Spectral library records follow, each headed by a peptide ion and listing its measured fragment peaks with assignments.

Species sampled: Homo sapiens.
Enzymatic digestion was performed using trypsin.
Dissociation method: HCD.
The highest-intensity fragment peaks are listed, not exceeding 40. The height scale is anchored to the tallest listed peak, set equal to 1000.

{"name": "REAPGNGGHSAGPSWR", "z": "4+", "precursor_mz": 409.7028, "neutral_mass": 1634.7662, "ms2": [[110.073, 169, "Imm-H"], [175.120, 90, "y1"], [252.110, 48, "GGH internal"], [269.127, 48, "b2-NH3"], [273.147, 73, "y4^2+"], [286.153, 232, "b2"], [295.014, 50], [329.196, 344, "a3"], [339.181, 45, "b3-H2O"], [357.191, 1000, "b3"], [361.201, 97, "y2"], [378.156, 45], [440.218, 67, "y8-H2O^2+"], [448.234, 230, "y3"], [449.229, 122], [473.222, 42, "b10-H2O^2+"], [482.225, 43, "b10^2+"], [482.658, 57], [482.858, 57], [483.059, 39], [483.269, 80, "a5"], [497.238, 52, "y10-H2O^2+"], [506.247, 115, "y10^2+"], [511.267, 242, "b5"], [537.242, 41], [537.745, 94, "b12-NH3^2+"], [545.288, 92, "y4"], [546.255, 152, "b12^2+"], [554.756, 70, "y11-NH3^2+"], [563.266, 95, "y11^2+"], [574.261, 78], [582.773, 43, "y12-H2O^2+"], [583.267, 120, "y12-NH3^2+"], [591.779, 104, "y12^2+"], [602.310, 210, "y5"], [631.792, 37, "y13-NH3^2+"], [673.348, 223, "y6"], [739.357, 42, "b8"], [742.369, 53, "y7-H2O"], [760.379, 331, "y7"]]}
Estimated probability: 99%

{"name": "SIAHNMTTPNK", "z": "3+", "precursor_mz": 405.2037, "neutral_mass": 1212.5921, "ms2": [[110.071, 160, "Imm-H"], [128.107, 109], [129.103, 365, "y1-H2O"], [130.086, 60, "y1-NH3"], [136.076, 179], [136.086, 47], [147.113, 154, "y1"], [166.061, 51], [173.114, 40], [173.129, 1000, "a2"], [175.119, 53], [181.109, 53, "AH-CO internal"], [183.113, 44, "b2-H2O"], [192.077, 173], [201.124, 115, "b2"], [209.104, 457, "AH internal"], [211.108, 39], [212.103, 65, "PN internal"], [228.134, 135], [229.117, 39], [230.045, 38], [232.062, 261], [248.159, 91], [254.043, 319], [261.156, 124, "y2"], [270.017, 53], [289.656, 42], [323.146, 124, "AHN internal"], [358.209, 463, "y3"], [375.238, 39], [387.975, 36], [434.224, 103], [441.244, 34, "y4-H2O"], [459.258, 35, "y4"], [471.726, 115, "y8^2+"], [507.250, 35, "y9^2+"], [562.323, 59], [638.273, 36], [648.331, 115], [805.385, 227, "y7"]]}
Estimated probability: 99%